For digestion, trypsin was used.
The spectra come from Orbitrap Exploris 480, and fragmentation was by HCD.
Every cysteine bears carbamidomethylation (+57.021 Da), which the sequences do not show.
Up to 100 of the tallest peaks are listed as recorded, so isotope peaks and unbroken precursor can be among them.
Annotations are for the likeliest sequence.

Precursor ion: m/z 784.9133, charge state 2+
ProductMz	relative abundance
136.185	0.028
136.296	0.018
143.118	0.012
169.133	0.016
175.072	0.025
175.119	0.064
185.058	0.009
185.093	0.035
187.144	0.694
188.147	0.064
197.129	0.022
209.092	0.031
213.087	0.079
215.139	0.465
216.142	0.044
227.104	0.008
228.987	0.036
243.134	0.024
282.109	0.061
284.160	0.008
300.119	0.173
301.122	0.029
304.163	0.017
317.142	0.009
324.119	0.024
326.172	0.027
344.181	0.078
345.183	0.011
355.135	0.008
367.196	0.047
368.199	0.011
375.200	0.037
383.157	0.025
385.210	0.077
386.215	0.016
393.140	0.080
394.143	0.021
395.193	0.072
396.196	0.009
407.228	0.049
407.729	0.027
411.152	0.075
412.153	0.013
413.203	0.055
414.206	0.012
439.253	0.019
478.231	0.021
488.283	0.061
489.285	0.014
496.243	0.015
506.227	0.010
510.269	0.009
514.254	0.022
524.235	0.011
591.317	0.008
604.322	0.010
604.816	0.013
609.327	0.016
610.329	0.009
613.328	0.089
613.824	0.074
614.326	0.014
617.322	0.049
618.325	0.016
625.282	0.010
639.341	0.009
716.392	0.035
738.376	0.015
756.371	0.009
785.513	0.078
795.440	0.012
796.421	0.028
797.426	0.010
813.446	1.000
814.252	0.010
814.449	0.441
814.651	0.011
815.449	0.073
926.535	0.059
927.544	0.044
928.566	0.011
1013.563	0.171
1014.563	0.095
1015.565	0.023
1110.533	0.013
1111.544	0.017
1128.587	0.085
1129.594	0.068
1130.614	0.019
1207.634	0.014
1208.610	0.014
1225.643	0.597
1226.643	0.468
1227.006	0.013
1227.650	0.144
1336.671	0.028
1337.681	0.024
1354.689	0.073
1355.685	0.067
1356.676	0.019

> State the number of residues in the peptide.
It has 14 residues.

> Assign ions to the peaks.
175.119	y1+
185.093	int(PD-CO)
187.144	a2+
188.147	a2+ isotope
197.129	b2-H2O+
209.092	int(EP-H2O)
213.087	int(PD)
215.139	b2+
216.142	b2+ isotope
227.104	int(EP)
243.134	int(LE)
282.109	int(PDS-H2O)
300.119	int(PDS)
301.122	int(PDS) isotope
304.163	y2+
326.172	b3-H2O+
344.181	b3+
345.183	b3+ isotope
375.200	y3+
407.228	y7++
407.729	y7++ isotope
413.203	int(PDSL)
414.206	int(PDSL) isotope
439.253	int(LPVE)
488.283	y4+
489.285	y4+ isotope
604.322	y11-H2O++
604.816	y11-NH3++
609.327	int(PDSLPV)
610.329	int(PDSLPV) isotope
613.328	y11++
613.824	y11++ isotope
614.326	y11++ 2nd isotope
617.322	y5+
618.325	y5+ isotope
625.282	b6-H2O+
716.392	y6+
738.376	b7-H2O+
756.371	b7+
795.440	y7-H2O+
796.421	y7-NH3+
797.426	y7-NH3+ isotope
813.446	y7+
814.449	y7+ isotope
815.449	y7+ 2nd isotope
926.535	y8+
927.544	y8+ isotope
1013.563	y9+
1014.563	y9+ isotope
1015.565	y9+ 2nd isotope
1128.587	y10+
1129.594	y10+ isotope
1207.634	y11-H2O+
1208.610	y11-NH3+
1225.643	y11+
1226.643	y11+ isotope
1227.650	y11+ 2nd isotope
1336.671	y12-H2O+
1337.681	y12-H2O+ isotope
1354.689	y12+
1355.685	y12+ isotope

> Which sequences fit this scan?
TLEPDSLPVELAER
Estimated confidence: confident, 99%

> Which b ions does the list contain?
b2, b3 and b7.

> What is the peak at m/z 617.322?
The peak at m/z 617.322 belongs to y5+, i.e. the last 5 residues (ELAER), charge 1+.

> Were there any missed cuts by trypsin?
Zero.

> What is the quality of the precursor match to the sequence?
The deviation from the calculated m/z of 784.9120 is +1.7 ppm.